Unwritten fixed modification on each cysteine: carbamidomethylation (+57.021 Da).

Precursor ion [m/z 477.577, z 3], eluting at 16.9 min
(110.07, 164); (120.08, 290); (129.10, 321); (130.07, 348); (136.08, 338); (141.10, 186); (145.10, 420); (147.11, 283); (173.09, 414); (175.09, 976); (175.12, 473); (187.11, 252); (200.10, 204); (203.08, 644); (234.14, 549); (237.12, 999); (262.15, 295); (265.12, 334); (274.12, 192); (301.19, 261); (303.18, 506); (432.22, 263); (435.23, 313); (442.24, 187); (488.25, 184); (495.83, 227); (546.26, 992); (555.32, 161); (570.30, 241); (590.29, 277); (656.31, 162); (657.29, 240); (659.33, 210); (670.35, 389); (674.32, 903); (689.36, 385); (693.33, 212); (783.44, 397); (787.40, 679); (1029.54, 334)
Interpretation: MAAQK[+114.0429]LQNEQR
Confidence in the match: 0.99
PTMs: a diglycine remnant of ubiquitin on K5; Calculated mass: 1429.7096 Da; Share of listed intensity explained: 49%; Bond coverage: 9 of 10; Species: Phaffia rhodozyma; Measured neutral mass: 1429.709 Da; Order not shown by the fragments: M1-A2
Identified fragments:
(110.07, 164) ?; (120.08, 290) ?; (129.10, 321) ?; (130.07, 348) ?; (136.08, 338) ?; (141.10, 186) ?; (145.10, 420) ?; (147.11, 283) ?; (173.09, 414) ?; (175.09, 976) a2; (175.12, 473) y1; (187.11, 252) ?; (200.10, 204) AQ internal; (203.08, 644) b2; (234.14, 549) ?; (237.12, 999) ?; (262.15, 295) ?; (265.12, 334) y4-NH3^2; (274.12, 192) b3; (301.19, 261) ?; (303.18, 506) y2; (432.22, 263) y3; (435.23, 313) ?; (442.24, 187) AQK[+114.0429] internal; (488.25, 184) ?; (495.83, 227) ?; (546.26, 992) y4; (555.32, 161) AQK[+114.0429]L internal; (570.30, 241) y8-H2O^2; (590.29, 277) ?; (656.31, 162) y5-H2O; (657.29, 240) y5-NH3; (659.33, 210) ?; (670.35, 389) ?; (674.32, 903) y5; (689.36, 385) ?; (693.33, 212) ?; (783.44, 397) ?; (787.40, 679) y6; (1029.54, 334) y7

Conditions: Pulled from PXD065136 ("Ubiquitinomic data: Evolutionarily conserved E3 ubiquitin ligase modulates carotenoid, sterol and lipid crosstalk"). The sample material stems from Phaffia rhodozyma. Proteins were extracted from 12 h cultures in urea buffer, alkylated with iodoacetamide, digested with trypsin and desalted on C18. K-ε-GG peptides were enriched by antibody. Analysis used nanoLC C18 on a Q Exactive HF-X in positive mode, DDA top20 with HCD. Digestion was done with trypsin. Note that the data were acquired on Q Exactive HF-X with HCD fragmentation.